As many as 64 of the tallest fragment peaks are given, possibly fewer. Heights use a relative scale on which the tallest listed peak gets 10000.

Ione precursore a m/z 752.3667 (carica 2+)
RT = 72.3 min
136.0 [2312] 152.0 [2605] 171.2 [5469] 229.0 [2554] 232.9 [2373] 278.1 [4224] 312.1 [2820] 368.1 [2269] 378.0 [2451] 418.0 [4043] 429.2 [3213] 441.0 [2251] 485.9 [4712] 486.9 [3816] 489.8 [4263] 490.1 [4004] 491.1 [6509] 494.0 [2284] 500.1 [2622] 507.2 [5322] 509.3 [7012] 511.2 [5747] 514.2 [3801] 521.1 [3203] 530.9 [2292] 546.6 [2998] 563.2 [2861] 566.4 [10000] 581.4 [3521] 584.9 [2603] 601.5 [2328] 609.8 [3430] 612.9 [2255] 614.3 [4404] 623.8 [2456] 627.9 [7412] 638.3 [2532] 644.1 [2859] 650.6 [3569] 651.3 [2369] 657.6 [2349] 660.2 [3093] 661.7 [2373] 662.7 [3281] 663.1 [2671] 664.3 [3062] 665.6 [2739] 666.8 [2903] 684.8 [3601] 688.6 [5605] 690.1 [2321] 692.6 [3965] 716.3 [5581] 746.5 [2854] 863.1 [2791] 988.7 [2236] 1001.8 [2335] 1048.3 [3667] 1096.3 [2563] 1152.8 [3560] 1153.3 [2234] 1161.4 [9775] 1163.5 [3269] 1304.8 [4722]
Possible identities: {"TVAAIGGAM(+15.99)YSQYR": "90%"}
Formula: C65H102N18O21S
Error: +0.1 ppm
Bond coverage: 4 of 13
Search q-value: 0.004
Source protein: NADH oxidase (H16_B0332, Q0K4E2)
Location: 117-130
Order not fixed by the main ion series: T1-A4, G6-A8, Y10-R14
Fragment assignments: [(136.0, "Y immonium"), (581.4, "y10^2"), (716.3, "y5"), (863.1, "y6"), (1048.3, "y9"), (1161.4, "y10")]

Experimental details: Species of origin: Cupriavidus necator H16. Sample conditions: strain: H16 (ATCC 17699); material: cell pellet; medium: defined minimal medium DSM 55 modified. Digestion protease: trypsin. The experiment used Orbitrap Fusion Lumos as its mass spectrometer. The fragment scans are low resolution (about ±0.5 m/z).